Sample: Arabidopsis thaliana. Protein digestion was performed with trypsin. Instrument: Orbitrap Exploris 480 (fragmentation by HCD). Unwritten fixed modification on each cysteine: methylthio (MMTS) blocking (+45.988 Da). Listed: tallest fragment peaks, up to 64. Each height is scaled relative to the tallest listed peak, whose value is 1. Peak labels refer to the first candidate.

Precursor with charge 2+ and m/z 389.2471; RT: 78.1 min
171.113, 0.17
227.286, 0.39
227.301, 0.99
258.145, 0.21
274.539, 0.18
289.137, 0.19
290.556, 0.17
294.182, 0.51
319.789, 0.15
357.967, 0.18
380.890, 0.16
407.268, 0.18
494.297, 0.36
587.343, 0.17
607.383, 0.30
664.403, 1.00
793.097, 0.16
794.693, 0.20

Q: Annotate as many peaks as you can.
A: 294.182 (y2 +FK) | 407.268 (y3 +L) | 494.297 (y4 +S) | 607.383 (y5 +I) | 664.403 (y6 +G) | 171.113 (b2 +LG) | 258.145 (int GIS)

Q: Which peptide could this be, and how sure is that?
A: LGISLFK, probability 0.85; alternatively IGISLFK, probability 0.15
These differ only by I and L, which have the same mass.